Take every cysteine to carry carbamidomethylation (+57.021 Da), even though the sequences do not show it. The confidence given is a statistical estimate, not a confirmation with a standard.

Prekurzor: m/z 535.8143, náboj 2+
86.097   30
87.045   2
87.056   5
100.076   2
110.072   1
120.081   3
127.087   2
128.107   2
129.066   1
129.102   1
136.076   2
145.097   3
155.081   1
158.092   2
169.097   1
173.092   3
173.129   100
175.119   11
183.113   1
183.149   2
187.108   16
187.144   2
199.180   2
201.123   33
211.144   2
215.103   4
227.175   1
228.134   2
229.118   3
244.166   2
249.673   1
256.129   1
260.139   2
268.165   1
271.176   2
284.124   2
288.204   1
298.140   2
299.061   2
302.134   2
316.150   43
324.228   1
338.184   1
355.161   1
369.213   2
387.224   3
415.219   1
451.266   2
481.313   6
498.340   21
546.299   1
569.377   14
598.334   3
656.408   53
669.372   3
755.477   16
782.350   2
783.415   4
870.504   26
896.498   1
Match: SLDVSAPLLR, very high, 99%
Modifications: none
Mass error: +0.8 ppm
Explained intensity: 87%
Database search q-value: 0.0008
Specificity: one end was not made by the enzyme
Order taken from the database: S1-L2, P7-L8
Interpreted peaks:
ion	m/z
imm. L/I	86.097
y1-NH3	158.092
AP internal	169.097
a2	173.129
y1	175.119
b2-H2O	183.113
PL-CO internal	183.149
VS internal	187.108
LL-CO internal	199.180
b2	201.123
PL internal	211.144
DV internal	215.103
LL internal	227.175
LD internal	229.118
SAP internal	256.129
y2-NH3	271.176
DVS-H2O internal	284.124
y2	288.204
b3-H2O	298.140
DVS internal	302.134
b3	316.150
PLL internal	324.228
SAPL internal	369.213
a4	387.224
b4	415.219
y4-NH3	481.313
y4	498.340
y5	569.377
y6	656.408
y7	755.477
y8	870.504

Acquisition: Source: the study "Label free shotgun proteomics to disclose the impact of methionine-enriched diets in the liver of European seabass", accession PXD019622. Biological source: Dicentrarchus labrax. Conditions of this sample: material: liver; time: 85 days of feeding. Cleaved with trypsin. The spectra were recorded on Q Exactive.